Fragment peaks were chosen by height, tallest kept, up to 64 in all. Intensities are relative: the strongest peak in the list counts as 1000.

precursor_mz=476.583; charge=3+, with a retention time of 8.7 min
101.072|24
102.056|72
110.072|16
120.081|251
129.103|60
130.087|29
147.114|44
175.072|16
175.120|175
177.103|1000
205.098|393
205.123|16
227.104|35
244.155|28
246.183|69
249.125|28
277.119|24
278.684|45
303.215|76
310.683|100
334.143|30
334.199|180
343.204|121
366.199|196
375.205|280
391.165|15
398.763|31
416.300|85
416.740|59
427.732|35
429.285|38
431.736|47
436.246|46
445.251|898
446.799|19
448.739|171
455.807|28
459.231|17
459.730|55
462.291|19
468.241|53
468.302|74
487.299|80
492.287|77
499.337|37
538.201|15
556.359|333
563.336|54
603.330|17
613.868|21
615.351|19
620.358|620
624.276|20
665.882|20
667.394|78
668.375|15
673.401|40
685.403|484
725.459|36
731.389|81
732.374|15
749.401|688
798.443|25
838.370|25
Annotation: 147.11 (y1 +K); 303.22 (y2 +R); 487.30 (y4 +PS); 244.16 (y4^2+); 673.40 (y6 +SV); 492.29 (y10^2+); 129.10 (y1-H2O); 130.09 (y1-NH3); 175.07 (a2); 101.07 (imm. Q)
Candidates:
* DSQNPGGVSVPSRK 90%
Mods: none
Chemical formula: C58H98N20O22
Monoisotopic mass: 1426.7165 Da
Matched intensity: 6%
Cleavages seen: 5 of 13
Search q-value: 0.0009
From protein: D-lysine 5,6-aminomutase alpha subunit (DEACI_2074, A0A8S0W384)
Protein's organism: Acididesulfobacillus acetoxydans
Probable second peptide in the scan: GFEGM(ox)IKR (2+, m/z 477.25): 175.12 (y1); 205.10 (b2); 334.14 (b3); 391.17 (b4); 416.30 (y3); 538.20 (b5); 563.34 (y4); 620.36 (y5); 749.40 (y6)

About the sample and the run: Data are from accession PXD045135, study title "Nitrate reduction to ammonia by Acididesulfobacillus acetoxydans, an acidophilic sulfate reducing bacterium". This one is from Acididesulfobacillus acetoxydans. Experimental condition: strain: DSM 29876; material: cells; medium: anoxic basal medium with glycerol and yeast extract; time: mid-exponential phase; treatment: sulfate as electron acceptor (20 mM sulfate). Protease used: trypsin. How were the spectra acquired? On Orbitrap Exploris 480, using HCD.